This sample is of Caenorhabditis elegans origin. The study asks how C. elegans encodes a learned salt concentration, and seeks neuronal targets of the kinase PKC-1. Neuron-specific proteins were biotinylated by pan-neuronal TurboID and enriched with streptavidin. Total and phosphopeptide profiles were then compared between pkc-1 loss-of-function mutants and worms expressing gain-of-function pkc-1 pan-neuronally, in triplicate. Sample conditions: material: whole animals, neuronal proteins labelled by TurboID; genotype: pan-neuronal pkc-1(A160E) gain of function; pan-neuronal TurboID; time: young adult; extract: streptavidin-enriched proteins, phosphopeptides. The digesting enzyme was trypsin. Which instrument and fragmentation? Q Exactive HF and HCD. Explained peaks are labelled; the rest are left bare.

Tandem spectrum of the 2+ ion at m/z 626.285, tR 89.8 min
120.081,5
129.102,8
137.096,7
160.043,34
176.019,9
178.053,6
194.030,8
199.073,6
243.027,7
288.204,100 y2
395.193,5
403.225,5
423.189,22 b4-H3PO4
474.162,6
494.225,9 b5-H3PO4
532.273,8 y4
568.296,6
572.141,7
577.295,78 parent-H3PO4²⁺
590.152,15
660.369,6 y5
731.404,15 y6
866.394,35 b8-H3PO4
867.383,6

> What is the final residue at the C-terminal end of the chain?
R (arginine).

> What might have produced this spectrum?
(-17.03)-QLS(+79.97)EAKEDLR [very strong]

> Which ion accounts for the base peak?
It is y2 at m/z 288.204: the last 2 residues (LR), charge 1+.